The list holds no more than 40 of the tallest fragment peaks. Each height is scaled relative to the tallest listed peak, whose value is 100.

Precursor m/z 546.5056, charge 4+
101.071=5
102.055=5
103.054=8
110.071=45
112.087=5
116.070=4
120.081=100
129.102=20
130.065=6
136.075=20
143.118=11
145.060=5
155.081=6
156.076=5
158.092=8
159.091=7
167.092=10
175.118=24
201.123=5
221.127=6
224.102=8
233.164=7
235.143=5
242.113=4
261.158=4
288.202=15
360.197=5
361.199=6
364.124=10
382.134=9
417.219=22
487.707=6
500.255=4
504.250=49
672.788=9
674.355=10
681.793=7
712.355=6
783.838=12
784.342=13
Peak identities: 101.071 imm. Q, 102.055 a1, 110.071 imm. H, 112.087 imm. R-NH3, 120.081 imm. F, 145.060 internal-GS, 155.081 internal-PG, 158.092 y1-NH3, 175.118 y1, 201.123 internal-IS, 224.102 internal-PGS-H2O, 242.113 internal-PGS, 360.197 y3, 364.124 b3-H2O, 382.134 b3, 417.219 y4, 487.707 b9++, 504.250 y5, 672.788 b13-H2O++, 674.355 y7, 681.793 b13++, 783.838 b15++, 784.342 b15++ M+1
Top candidate: EDHPPGHFGFPGSFGISGGQR
Match confidence: 0.90
Modified residues: none; Precursor mass error: -2.2 ppm; Cleavages seen: 9 of 20; Neutral mass: 2181.993 Da

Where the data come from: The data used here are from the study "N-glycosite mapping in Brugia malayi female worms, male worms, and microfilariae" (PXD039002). The sample under study is from Brugia malayi. Experimental condition: material: microfilariae; time: microfilariae; treatment: PNGase F deglycosylation in 18O water; extract: total tryptic peptides (no enrichment). Digestion: trypsin. Instrument: Q Exactive, HCD.